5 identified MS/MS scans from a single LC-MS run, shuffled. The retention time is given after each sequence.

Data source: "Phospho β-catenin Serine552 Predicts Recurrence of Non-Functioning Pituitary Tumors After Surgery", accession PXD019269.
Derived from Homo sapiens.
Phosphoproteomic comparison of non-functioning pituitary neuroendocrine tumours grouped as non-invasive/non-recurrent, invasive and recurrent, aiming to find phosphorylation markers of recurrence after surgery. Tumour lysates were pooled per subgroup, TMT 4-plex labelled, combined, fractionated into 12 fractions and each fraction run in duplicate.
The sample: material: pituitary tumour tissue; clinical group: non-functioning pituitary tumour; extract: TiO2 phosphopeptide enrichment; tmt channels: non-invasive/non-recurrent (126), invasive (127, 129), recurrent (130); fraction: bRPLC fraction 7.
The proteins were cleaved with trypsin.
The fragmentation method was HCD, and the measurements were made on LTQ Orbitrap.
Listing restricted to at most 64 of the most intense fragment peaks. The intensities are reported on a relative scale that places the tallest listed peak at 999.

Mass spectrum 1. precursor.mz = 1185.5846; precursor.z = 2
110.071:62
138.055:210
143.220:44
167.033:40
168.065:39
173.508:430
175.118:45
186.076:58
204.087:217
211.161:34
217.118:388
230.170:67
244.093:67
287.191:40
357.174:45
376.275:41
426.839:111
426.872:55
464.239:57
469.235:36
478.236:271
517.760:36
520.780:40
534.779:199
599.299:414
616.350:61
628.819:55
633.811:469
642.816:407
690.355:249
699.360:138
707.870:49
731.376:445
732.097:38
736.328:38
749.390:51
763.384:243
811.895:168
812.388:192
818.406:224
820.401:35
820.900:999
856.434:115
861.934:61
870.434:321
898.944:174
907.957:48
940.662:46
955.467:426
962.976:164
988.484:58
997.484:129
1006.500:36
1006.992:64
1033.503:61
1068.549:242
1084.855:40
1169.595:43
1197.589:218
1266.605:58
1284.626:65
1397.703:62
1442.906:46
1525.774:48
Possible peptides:
1) [+229.1629]-GISEDSHLESLQDVGQSAAPT | firm, 99%
Assignments:
110.071:62 imm(H)
138.055:210 none
143.220:44 none
167.033:40 none
168.065:39 none
173.508:430 none
175.118:45 none
186.076:58 none
204.087:217 none
211.161:34 none
217.118:388 y2
230.170:67 whole tag
244.093:67 internal QD
287.191:40 b1
357.174:45 internal LQD
376.275:41 none
426.839:111 none
426.872:55 none
464.239:57 none
469.235:36 none
478.236:271 none
517.760:36 none
520.780:40 none
534.779:199 none
599.299:414 none
616.350:61 b4
628.819:55 none
633.811:469 b10-H2O^2+
642.816:407 b10^2+
690.355:249 b11-H2O^2+
699.360:138 b11^2+
707.870:49 none
731.376:445 b5
732.097:38 none
736.328:38 none
749.390:51 none
763.384:243 b12^2+
811.895:168 b13-H2O^2+
812.388:192 b13-NH3^2+
818.406:224 b6
820.401:35 y16^2+
820.900:999 b13^2+
856.434:115 none
861.934:61 none
870.434:321 b14^2+
898.944:174 b15^2+
907.957:48 none
940.662:46 none
955.467:426 b7
962.976:164 b16^2+
988.484:58 none
997.484:129 b17-H2O^2+
1006.500:36 none
1006.992:64 none
1033.503:61 b18-NH3^2+
1068.549:242 b8
1084.855:40 none
1169.595:43 a9
1197.589:218 b9
1266.605:58 b10-H2O
1284.626:65 b10
1397.703:62 b11
1442.906:46 none
1525.774:48 b12
tR = 45.9 min

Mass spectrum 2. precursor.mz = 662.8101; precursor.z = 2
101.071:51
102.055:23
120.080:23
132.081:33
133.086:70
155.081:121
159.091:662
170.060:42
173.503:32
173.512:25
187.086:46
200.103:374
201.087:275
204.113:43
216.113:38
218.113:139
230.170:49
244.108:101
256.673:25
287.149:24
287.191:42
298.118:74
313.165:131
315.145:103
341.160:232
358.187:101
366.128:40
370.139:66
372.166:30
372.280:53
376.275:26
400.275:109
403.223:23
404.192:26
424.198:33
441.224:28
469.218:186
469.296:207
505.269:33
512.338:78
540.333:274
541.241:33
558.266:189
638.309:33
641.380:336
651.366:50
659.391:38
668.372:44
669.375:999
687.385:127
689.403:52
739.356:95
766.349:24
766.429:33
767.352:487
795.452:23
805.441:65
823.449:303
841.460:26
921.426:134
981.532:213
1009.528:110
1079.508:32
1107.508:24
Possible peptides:
1) [+229.1629]-GLS[+79.9663]AEPGWQA | firm, 99%
Assignments:
101.071:51 imm(Q)
102.055:23 imm(E)
120.080:23 none
132.081:33 none
133.086:70 none
155.081:121 internal PG
159.091:662 imm(W)
170.060:42 none
173.503:32 none
173.512:25 none
187.086:46 none
200.103:374 y2-H2O
201.087:275 y2-NH3
204.113:43 none
216.113:38 internal GW-CO
218.113:139 y2
230.170:49 whole tag
244.108:101 internal GW
256.673:25 none
287.149:24 internal WQ-CO
287.191:42 b1
298.118:74 none
313.165:131 none
315.145:103 internal WQ
341.160:232 internal PGW
358.187:101 none
366.128:40 none
370.139:66 none
372.166:30 internal GWQ
372.280:53 a2
376.275:26 none
400.275:109 b2
403.223:23 none
404.192:26 y3
424.198:33 none
441.224:28 none
469.218:186 internal PGWQ
469.296:207 b3-H3PO4
505.269:33 none
512.338:78 none
540.333:274 b4-H3PO4
541.241:33 y5-NH3
558.266:189 y5
638.309:33 b4
641.380:336 none
651.366:50 none
659.391:38 none
668.372:44 none
669.375:999 b5-H3PO4
687.385:127 none
689.403:52 none
739.356:95 a5
766.349:24 none
766.429:33 b6-H3PO4
767.352:487 b5
795.452:23 none
805.441:65 none
823.449:303 b7-H3PO4
841.460:26 none
921.426:134 b7
981.532:213 none
1009.528:110 b8-H3PO4
1079.508:32 a8
1107.508:24 b8
tR = 53.8 min

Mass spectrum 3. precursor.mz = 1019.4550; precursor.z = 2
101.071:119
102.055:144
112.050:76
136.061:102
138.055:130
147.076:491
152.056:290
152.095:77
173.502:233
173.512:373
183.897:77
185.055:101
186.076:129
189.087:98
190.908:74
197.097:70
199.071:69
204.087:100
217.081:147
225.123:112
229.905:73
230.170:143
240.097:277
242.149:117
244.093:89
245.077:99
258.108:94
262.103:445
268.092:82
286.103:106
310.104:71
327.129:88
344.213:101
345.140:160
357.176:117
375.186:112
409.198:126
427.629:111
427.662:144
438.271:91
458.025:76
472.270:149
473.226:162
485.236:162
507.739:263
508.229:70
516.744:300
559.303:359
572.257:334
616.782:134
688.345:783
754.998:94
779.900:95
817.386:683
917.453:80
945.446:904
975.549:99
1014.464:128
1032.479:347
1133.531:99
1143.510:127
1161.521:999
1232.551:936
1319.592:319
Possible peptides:
1) [+229.1629]-NQSEEQSEASSEQLDQ | firm, 99%
Assignments:
101.071:119 imm(Q)
102.055:144 imm(E)
112.050:76 none
136.061:102 none
138.055:130 none
147.076:491 y1
152.056:290 none
152.095:77 none
173.502:233 none
173.512:373 none
183.897:77 none
185.055:101 none
186.076:129 none
189.087:98 internal SE-CO
190.908:74 none
197.097:70 none
199.071:69 internal SE-H2O
204.087:100 none
217.081:147 internal SE
225.123:112 none
229.905:73 none
230.170:143 whole tag
240.097:277 internal EQ-H2O
242.149:117 internal QL
244.093:89 y2-H2O
245.077:99 y2-NH3
258.108:94 internal EQ
262.103:445 y2
268.092:82 none
286.103:106 none
310.104:71 none
327.129:88 internal QSE-H2O
344.213:101 b1
345.140:160 internal QSE
357.176:117 y3-H2O
375.186:112 y3
409.198:126 none
427.629:111 none
427.662:144 none
438.271:91 none
458.025:76 none
472.270:149 b2
473.226:162 none
485.236:162 y4-H2O
507.739:263 none
508.229:70 none
516.744:300 none
559.303:359 b3
572.257:334 none
616.782:134 none
688.345:783 b4
754.998:94 none
779.900:95 none
817.386:683 b5
917.453:80 a6
945.446:904 b6
975.549:99 none
1014.464:128 b7-H2O
1032.479:347 b7
1133.531:99 a8
1143.510:127 b8-H2O
1161.521:999 b8
1232.551:936 b9
1319.592:319 b10
tR = 28.1 min

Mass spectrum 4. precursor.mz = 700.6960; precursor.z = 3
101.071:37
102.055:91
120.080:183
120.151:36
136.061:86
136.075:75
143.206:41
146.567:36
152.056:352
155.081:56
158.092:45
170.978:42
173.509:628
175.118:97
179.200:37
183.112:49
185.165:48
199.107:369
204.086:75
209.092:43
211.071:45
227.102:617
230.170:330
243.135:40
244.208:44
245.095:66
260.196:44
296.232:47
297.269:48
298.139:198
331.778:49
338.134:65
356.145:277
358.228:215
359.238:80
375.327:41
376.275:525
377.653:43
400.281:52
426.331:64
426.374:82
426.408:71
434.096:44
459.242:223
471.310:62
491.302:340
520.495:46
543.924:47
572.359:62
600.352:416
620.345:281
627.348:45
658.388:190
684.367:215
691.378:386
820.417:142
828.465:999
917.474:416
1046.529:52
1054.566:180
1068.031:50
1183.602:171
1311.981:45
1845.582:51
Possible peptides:
1) [+229.1629]-QLEVEPEEPEAEN[+0.9840]K[+229.1629] | firm, 99%
Assignments:
101.071:37 imm(Q)
102.055:91 imm(E)
120.080:183 none
120.151:36 none
136.061:86 none
136.075:75 none
143.206:41 none
146.567:36 none
152.056:352 none
155.081:56 none
158.092:45 none
170.978:42 none
173.509:628 none
175.118:97 none
179.200:37 none
183.112:49 none
185.165:48 none
199.107:369 internal EP-CO
204.086:75 none
209.092:43 internal EP-H2O
211.071:45 none
227.102:617 internal EP
230.170:330 whole tag
243.135:40 internal LE
244.208:44 none
245.095:66 none
260.196:44 none
296.232:47 none
297.269:48 none
298.139:198 internal PEA
331.778:49 none
338.134:65 internal EPE-H2O
356.145:277 internal EPE
358.228:215 b1
359.238:80 none
375.327:41 none
376.275:525 y1
377.653:43 none
400.281:52 none
426.331:64 none
426.374:82 none
426.408:71 none
434.096:44 none
459.242:223 y6^2+
471.310:62 b2
491.302:340 y2
520.495:46 none
543.924:47 y12^3+
572.359:62 a3
600.352:416 b3
620.345:281 y3
627.348:45 none
658.388:190 none
684.367:215 none
691.378:386 y4
820.417:142 y5
828.465:999 b5
917.474:416 y6
1046.529:52 none
1054.566:180 b7
1068.031:50 none
1183.602:171 b8
1311.981:45 none
1845.582:51 none
tR = 41.3 min

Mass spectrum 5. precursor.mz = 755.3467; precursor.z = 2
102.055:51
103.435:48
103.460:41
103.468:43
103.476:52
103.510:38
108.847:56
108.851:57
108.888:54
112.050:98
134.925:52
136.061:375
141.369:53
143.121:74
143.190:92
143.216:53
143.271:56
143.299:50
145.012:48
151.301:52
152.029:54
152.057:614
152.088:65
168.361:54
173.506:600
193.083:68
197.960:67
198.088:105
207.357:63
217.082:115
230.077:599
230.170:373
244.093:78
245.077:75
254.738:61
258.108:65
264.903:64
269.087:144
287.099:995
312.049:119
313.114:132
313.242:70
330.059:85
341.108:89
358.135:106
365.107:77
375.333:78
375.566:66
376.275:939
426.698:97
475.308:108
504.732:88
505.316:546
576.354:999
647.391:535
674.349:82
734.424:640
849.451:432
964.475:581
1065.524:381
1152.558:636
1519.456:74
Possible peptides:
1) DNGASTDDSAAEK[+229.1629] | firm, 99%
Assignments:
102.055:51 imm(E)
103.435:48 none
103.460:41 none
103.468:43 none
103.476:52 none
103.510:38 none
108.847:56 none
108.851:57 none
108.888:54 none
112.050:98 none
134.925:52 none
136.061:375 none
141.369:53 none
143.121:74 none
143.190:92 none
143.216:53 none
143.271:56 none
143.299:50 none
145.012:48 none
151.301:52 none
152.029:54 none
152.057:614 none
152.088:65 none
168.361:54 none
173.506:600 none
193.083:68 none
197.960:67 none
198.088:105 none
207.357:63 none
217.082:115 internal TD
230.077:599 b2
230.170:373 whole tag
244.093:78 none
245.077:75 none
254.738:61 none
258.108:65 none
264.903:64 none
269.087:144 b3-H2O
287.099:995 b3
312.049:119 none
313.114:132 none
313.242:70 none
330.059:85 none
341.108:89 b4-NH3
358.135:106 b4
365.107:77 none
375.333:78 none
375.566:66 none
376.275:939 y1
426.698:97 none
475.308:108 none
504.732:88 none
505.316:546 y2
576.354:999 y3
647.391:535 y4
674.349:82 none
734.424:640 y5
849.451:432 y6
964.475:581 y7
1065.524:381 y8
1152.558:636 y9
1519.456:74 none
tR = 18.1 min